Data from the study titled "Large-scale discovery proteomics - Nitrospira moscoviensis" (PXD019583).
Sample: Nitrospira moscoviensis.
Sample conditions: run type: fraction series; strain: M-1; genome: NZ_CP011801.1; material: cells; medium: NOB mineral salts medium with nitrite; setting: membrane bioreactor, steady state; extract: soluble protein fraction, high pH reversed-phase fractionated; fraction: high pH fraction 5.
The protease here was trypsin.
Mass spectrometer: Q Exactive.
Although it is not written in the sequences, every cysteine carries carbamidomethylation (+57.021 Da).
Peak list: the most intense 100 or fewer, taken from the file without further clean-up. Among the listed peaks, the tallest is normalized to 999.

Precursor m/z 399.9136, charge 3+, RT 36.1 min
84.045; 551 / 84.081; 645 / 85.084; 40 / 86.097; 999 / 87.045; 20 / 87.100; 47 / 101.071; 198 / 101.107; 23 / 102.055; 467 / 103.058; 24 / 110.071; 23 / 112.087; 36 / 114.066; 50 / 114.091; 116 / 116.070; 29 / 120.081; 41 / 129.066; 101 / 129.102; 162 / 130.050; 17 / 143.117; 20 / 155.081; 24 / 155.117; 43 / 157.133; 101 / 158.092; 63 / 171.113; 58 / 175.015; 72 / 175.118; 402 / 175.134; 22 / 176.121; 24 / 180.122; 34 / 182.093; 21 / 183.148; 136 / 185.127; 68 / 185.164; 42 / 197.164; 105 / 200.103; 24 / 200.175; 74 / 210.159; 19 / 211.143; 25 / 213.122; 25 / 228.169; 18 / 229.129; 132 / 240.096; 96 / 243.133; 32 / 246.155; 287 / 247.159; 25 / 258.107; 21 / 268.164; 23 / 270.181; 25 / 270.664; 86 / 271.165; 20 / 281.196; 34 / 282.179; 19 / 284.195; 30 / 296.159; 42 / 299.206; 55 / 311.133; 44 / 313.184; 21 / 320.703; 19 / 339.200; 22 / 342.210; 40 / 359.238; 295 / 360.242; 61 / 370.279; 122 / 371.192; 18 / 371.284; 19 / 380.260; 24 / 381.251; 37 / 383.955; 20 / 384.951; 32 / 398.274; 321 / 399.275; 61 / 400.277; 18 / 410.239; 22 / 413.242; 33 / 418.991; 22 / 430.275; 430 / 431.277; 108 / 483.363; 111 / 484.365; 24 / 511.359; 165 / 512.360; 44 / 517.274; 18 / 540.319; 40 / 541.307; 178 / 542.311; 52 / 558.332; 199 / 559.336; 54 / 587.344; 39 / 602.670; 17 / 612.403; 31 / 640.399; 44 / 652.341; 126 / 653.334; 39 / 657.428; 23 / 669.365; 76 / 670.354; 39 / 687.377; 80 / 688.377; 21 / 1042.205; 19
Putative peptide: KVAVIEQALAR
Confidence: 99%
Mass error: -4.3 ppm; Matched intensity: 81%; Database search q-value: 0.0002; Protein: Nicotinate-nucleotide--dimethylbenzimidazole phosphoribosyltransferase (cobT, A0A0K2GCC8); Position in protein: 214-224; Species: Nitrospira moscoviensis; Neutral mass: 1196.719 Da
Assignments: 175.118 y(1) +R; 246.155 y(2) +A; 359.238 y(3) +L; 180.122 y(3)^2; 430.275 y(4) +A; 558.332 y(5) +Q; 687.377 y(6) +E; 228.169 b(2) +KV; 299.206 b(3) +A; 398.274 b(4) +V; 511.359 b(5) +I; 640.399 b(6) +E; 320.703 b(6)^2; 158.092 y(1)-NH3; 229.129 y(2)-NH3; 342.210 y(3)-NH3; 541.307 y(5)-NH3; 669.365 y(6)-H2O; 670.354 y(6)-NH3; 210.159 b(2)-H2O; 211.143 b(2)-NH3; 281.196 b(3)-H2O; 282.179 b(3)-NH3; 380.260 b(4)-H2O; 381.251 b(4)-NH3; 101.107 a(1); 200.175 a(2); 370.279 a(4); 483.363 a(5); 612.403 a(6); 143.117 int VA-CO; 157.133 int AL-CO; 171.113 int VA; 185.127 int AL; 200.103 int QA; 240.096 int EQ-H2O; 243.133 int IE; 258.107 int EQ; 270.181 int VAV; 284.195 int AVI; 313.184 int QAL; 371.192 int IEQ; 84.045 imm. E-H2O; 84.081 imm. K-NH3; 86.097 imm. L/I; 101.071 imm. Q; 102.055 imm. E; 112.087 imm. R-NH3; 85.084 imm. K-NH3 13C; 87.100 imm. L/I 13C; 103.058 imm. E 13C; 176.121 y(1) 13C; 247.159 y(2) 13C; 360.242 y(3) 13C; 371.284 a(4) 13C; 399.275 b(4) 13C; 400.277 b(4) 13C2; 431.277 y(4) 13C; 484.365 a(5) 13C; 512.360 b(5) 13C; 542.311 y(5)-NH3 13C; 559.336 y(5) 13C; 688.377 y(6) 13C